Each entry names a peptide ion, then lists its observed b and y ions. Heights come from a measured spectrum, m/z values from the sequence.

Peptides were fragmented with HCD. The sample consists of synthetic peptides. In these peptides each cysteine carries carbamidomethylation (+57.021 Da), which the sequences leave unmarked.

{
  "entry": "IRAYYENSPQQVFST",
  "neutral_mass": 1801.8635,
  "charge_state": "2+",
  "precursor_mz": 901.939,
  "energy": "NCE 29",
  "mass": [120.07, 207.10, 270.19, 341.23, 499.24, 504.29, 547.77, 581.29, 611.80, 675.83, 725.36, 796.40, 798.89, 806.40, 842.41, 893.44, 910.44, 997.47, 1094.53, 1222.59, 1350.64, 1449.71, 1596.78],
  "i": [50, 210, 90, 40, 70, 180, 70, 40, 290, 730, 490, 220, 60, 90, 30, 40, 370, 1000, 30, 460, 430, 380, 90],
  "ion": ["y1", "y2", "b2", "b3", "b8 2+", "b4", "b9 2+", "y5", "b10 2+", "b11 2+", "b12 2+", "b6", "b13 2+", "y7", "b14 2+", "y8", "b7", "b8", "b9", "b10", "b11", "b12", "b13"]
}

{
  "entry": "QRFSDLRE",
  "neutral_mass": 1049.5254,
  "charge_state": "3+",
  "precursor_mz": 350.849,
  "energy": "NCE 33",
  "mass": [143.09, 148.06, 285.17, 304.16, 310.16, 417.25, 432.24, 461.74, 519.27, 532.27, 619.30, 634.29, 747.38, 766.37],
  "i": [10, 50, 120, 360, 30, 1000, 30, 50, 40, 280, 130, 40, 30, 70],
  "ion": ["b2 2+", "y1", "b2", "y2", "y5 2+", "y3", "b3", "y7 2+", "b4", "y4", "y5", "b5", "b6", "y6"]
}

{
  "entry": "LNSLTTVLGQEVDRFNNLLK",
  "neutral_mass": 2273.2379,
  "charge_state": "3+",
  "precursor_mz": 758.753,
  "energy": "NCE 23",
  "mass": [147.11, 228.13, 315.17, 428.25, 529.30, 559.82, 624.34, 630.35, 688.37, 716.88, 729.41, 773.42, 822.96, 842.50, 873.48, 904.54, 924.00, 980.55, 1024.06, 1081.08],
  "i": [20, 380, 190, 60, 50, 20, 20, 20, 40, 380, 40, 480, 210, 30, 490, 20, 1000, 270, 920, 160],
  "ion": ["y1", "b2", "b3", "b4", "b5", "y9 2+", "y10 2+", "b6", "y11 2+", "y12 2+", "b7", "y13 2+", "y14 2+", "b8", "y15 2+", "y7", "y16 2+", "y17 2+", "y18 2+", "y19 2+"]
}

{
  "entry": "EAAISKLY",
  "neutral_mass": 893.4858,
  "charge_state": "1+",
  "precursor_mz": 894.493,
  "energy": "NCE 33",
  "mass": [182.08, 201.09, 272.12, 295.17, 385.21, 423.26, 472.24, 510.29, 600.34, 623.38, 694.41, 713.42],
  "i": [20, 220, 1000, 70, 250, 250, 170, 310, 130, 50, 30, 550],
  "ion": ["y1", "b2", "b3", "y2", "b4", "y3", "b5", "y4", "b6", "y5", "y6", "b7"]
}

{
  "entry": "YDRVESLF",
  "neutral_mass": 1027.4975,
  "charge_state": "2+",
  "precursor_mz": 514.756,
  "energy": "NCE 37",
  "mass": [166.09, 279.10, 279.17, 435.20, 534.27, 663.31, 750.34, 863.43, 865.44],
  "i": [1000, 100, 40, 160, 40, 500, 830, 230, 30],
  "ion": ["y1", "b2", "y2", "b3", "b4", "b5", "b6", "b7", "y7"]
}